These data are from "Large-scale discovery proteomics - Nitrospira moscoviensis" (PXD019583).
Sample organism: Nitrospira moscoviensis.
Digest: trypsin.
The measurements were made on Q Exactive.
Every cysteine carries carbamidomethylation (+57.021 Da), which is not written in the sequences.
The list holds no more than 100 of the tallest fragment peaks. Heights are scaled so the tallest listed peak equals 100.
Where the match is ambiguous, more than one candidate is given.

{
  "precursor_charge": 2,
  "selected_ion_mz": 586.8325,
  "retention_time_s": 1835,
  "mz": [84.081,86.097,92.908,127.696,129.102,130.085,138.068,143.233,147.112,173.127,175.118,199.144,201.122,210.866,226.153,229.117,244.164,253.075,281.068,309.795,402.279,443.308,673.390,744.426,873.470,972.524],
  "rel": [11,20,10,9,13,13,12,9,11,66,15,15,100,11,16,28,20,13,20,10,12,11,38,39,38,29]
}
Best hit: SIVEAGVDRVK
Chance of being right: 99%
Modified residues: none; Monoisotopic mass: 1171.6561 Da; Mass error: -4.8 ppm; Share of listed intensity explained: 71%; Backbone bonds with an ion: 6 of 10; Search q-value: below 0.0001; Species: Nitrospira moscoviensis; Precursor neutral mass: 1171.650 Da; Order taken from the database: S1-I2, G6-D8, R9-V10
Peak identities:
  201.12 b2
  173.13 a2
  744.43 y7
  673.39 y6
  873.47 y8
  972.52 y9
  229.12 int VE
  86.10 L/I immonium
  129.10 y1-H2O
  130.09 y1-NH3
  402.28 y3
  84.08 K-NH3 immonium
  147.11 y1